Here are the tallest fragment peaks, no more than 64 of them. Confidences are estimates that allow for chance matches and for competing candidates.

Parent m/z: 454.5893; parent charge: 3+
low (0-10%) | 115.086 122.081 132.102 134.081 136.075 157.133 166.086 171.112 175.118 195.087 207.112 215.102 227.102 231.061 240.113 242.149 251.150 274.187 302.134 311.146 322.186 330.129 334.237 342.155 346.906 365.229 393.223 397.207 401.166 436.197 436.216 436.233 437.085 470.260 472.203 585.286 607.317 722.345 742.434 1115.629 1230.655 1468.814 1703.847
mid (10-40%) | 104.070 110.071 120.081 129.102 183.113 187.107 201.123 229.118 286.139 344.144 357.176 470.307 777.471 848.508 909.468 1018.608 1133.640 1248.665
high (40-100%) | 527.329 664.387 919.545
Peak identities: y1 = 175.118, y2 = 274.187, y4 = 470.307, y5 = 527.329, y6 = 664.387, y7 = 777.471, y8 = 848.508, y9 = 919.545, y10 = 1018.608, y11 = 1133.640, y12 = 1248.665, b2 = 229.118, b3 = 344.144, b6 = 585.286, y11-18 = 1115.629, y12-18 = 1230.655, a2 = 201.123, int VA = 171.112, int DV-28 = 187.107, int HG = 195.087, int DV = 215.102, int DD = 231.061, int VAA = 242.149, int LH = 251.150, int DVA = 286.139, int ALH = 322.186, int DDV = 330.129, int DVAA = 357.176, int AALH = 393.223, int DDVA = 401.166, imm H = 110.071
Candidates:
* LDDVAALHGPVVR: 99%
Modifications: none | Elemental formula: C60H100N18O18 | Precursor mass error: -0.2 ppm | Explained intensity: 77% | Backbone bonds with an ion: 11 of 12 | Species: Homo sapiens | Precursor neutral mass: 1360.746 Da

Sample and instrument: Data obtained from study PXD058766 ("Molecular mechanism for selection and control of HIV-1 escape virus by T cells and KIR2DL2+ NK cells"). Species listed for the study: Homo sapiens and Human immunodeficiency virus 1. Was there a digestion step? No, the peptides were measured without protease treatment. The mass spectrometer used for acquisition was Q Exactive HF.